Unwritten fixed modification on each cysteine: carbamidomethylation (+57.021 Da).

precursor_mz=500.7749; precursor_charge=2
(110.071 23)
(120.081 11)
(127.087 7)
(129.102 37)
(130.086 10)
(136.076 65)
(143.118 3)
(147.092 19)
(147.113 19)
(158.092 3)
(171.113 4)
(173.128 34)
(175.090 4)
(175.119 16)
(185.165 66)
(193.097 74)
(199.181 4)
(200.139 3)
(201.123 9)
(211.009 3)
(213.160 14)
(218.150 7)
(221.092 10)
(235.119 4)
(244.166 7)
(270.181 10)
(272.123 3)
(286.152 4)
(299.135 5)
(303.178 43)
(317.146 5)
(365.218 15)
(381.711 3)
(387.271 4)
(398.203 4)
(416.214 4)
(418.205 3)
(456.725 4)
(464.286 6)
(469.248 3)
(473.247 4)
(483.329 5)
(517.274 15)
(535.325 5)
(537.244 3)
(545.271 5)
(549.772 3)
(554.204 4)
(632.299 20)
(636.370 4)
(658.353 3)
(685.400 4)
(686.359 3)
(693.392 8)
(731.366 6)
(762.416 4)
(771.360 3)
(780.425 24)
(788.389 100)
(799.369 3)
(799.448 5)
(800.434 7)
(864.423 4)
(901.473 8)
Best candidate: VIGVDVDQR
How sure: almost certain
Alternative assignments: none in contention
PTMs: none
Elemental formula: C42H73N13O15
Explained intensity: 38%
Bonds covered: 8 of 8
Peaks accounted for:
y_1-NH3+ 158.092
y_1+ 175.119
a_2+ 185.165
b_2+ 213.160
b_3+ 270.181
internal GVD 272.123
y_2-NH3+ 286.152
y_2+ 303.178
y_3+ 418.205
y_4+ 517.274
y_5+ 632.299
y_6+ 731.366
y_7-NH3+ 771.360
y_7+ 788.389
y_8+ 901.473
Apparently also in the isolation window: GYSGTAVFAK [z=2] - y_1+ 147.113, y_2+ 218.150, b_2+ 221.092, y_3+ 365.218, y_4+ 464.286, y_5+ 535.325, y_6+ 636.370, y_7+ 693.392, y_8+ 780.425

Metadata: Proteolytic enzyme: trypsin. Acquisition details: instrument Orbitrap Exploris 480, fragmentation HCD.